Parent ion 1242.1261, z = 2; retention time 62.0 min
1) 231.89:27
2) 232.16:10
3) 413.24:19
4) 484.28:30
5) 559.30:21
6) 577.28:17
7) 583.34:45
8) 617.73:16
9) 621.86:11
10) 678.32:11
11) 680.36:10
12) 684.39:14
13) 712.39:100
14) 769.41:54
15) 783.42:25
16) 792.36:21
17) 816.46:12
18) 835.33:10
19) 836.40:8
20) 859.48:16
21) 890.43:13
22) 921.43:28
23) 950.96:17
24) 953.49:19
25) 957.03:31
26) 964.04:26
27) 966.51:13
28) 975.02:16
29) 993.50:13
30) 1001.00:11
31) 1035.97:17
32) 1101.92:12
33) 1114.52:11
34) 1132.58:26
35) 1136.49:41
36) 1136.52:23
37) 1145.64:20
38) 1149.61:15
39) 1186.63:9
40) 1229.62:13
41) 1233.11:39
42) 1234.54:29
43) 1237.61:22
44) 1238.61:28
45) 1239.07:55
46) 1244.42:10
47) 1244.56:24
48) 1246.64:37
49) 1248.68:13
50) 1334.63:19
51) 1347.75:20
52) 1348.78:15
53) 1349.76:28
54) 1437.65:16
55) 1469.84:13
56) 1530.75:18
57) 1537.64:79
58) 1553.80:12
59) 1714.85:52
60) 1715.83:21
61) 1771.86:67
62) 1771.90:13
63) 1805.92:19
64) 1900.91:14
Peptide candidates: {"DAILAVEGPSPVVVSEGANTMDVGR": "99%"}
Elemental formula: C105H175N29O38S
Precursor mass error: +0.1 ppm
Intensity explained: 44%
Precursor neutral mass: 2482.238 Da
Order not fixed by the main ion series: D1-L4, P9-S10, P11-V12, S15-A18, M21-R25
Assignments:
1) 231.89:27 [unknown]
2) 232.16:10 [unknown]
3) 413.24:19 [b4]
4) 484.28:30 [b5]
5) 559.30:21 [unknown]
6) 577.28:17 [y5]
7) 583.34:45 [b6]
8) 617.73:16 [unknown]
9) 621.86:11 [unknown]
10) 678.32:11 [y6]
11) 680.36:10 [unknown]
12) 684.39:14 [a7]
13) 712.39:100 [b7]
14) 769.41:54 [b8]
15) 783.42:25 [unknown]
16) 792.36:21 [y7]
17) 816.46:12 [unknown]
18) 835.33:10 [unknown]
19) 836.40:8 [unknown]
20) 859.48:16 [unknown]
21) 890.43:13 [unknown]
22) 921.43:28 [unknown]
23) 950.96:17 [y19^2]
24) 953.49:19 [b10]
25) 957.03:31 [unknown]
26) 964.04:26 [unknown]
27) 966.51:13 [unknown]
28) 975.02:16 [unknown]
29) 993.50:13 [unknown]
30) 1001.00:11 [unknown]
31) 1035.97:17 [unknown]
32) 1101.92:12 [unknown]
33) 1114.52:11 [unknown]
34) 1132.58:26 [unknown]
35) 1136.49:41 [y11]
36) 1136.52:23 [unknown]
37) 1145.64:20 [unknown]
38) 1149.61:15 [b12]
39) 1186.63:9 [unknown]
40) 1229.62:13 [unknown]
41) 1233.11:39 [prec-18^2]
42) 1234.54:29 [unknown]
43) 1237.61:22 [unknown]
44) 1238.61:28 [unknown]
45) 1239.07:55 [unknown]
46) 1244.42:10 [unknown]
47) 1244.56:24 [unknown]
48) 1246.64:37 [unknown]
49) 1248.68:13 [b13]
50) 1334.63:19 [y13]
51) 1347.75:20 [b14]
52) 1348.78:15 [unknown]
53) 1349.76:28 [unknown]
54) 1437.65:16 [unknown]
55) 1469.84:13 [unknown]
56) 1530.75:18 [y15]
57) 1537.64:79 [unknown]
58) 1553.80:12 [unknown]
59) 1714.85:52 [y17]
60) 1715.83:21 [unknown]
61) 1771.86:67 [y18]
62) 1771.90:13 [unknown]
63) 1805.92:19 [b19]
64) 1900.91:14 [y19]

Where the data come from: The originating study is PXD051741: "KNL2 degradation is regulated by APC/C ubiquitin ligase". Taxonomy: Arabidopsis thaliana. Conditions of this sample: extract: IgG bead affinity purification, in-gel tryptic digest. Enzymatic digestion was performed using trypsin. The measurements were made on maXis.